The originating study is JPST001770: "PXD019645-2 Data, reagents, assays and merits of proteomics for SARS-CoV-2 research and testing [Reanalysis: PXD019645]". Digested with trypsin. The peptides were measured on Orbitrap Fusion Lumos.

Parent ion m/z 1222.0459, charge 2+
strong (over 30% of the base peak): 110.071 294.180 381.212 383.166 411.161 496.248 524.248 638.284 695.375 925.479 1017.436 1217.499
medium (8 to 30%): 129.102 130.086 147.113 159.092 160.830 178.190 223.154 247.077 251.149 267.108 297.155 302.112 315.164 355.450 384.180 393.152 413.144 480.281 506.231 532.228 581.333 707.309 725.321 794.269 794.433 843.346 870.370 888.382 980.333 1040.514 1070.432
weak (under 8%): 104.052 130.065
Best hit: GSEHLNSYEAEWDMVNTVSFK (almost certain, 99%)
Modified residues: none
Elemental formula: C107H155N27O37S
Calculated mass: 2442.0798 Da
Matched intensity: 88%
Cleavages seen: 16 of 20
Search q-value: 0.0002
Annotation:
y1: 147.11
y2: 294.18
y3: 381.21
y4: 480.28
y5: 581.33
y6: 695.38
y7: 794.43
y8: 925.48
y9: 1040.51
b4: 411.16
b5: 524.25
b6: 638.28
b7: 725.32
b8: 888.38
b9: 1017.44
b11: 1217.50
y1-H2O: 129.10
y1-NH3: 130.09
b4-H2O: 393.15
b5-H2O: 506.23
b7-H2O: 707.31
b8-H2O: 870.37
a4: 383.17
a5: 496.25
internal HL-CO: 223.15
internal DM: 247.08
internal HL: 251.15
internal EH: 267.11
internal LNS-H2O: 297.16
internal WD: 302.11
internal LNS: 315.16
Imm-M: 104.05
Imm-H: 110.07
Imm-W: 159.09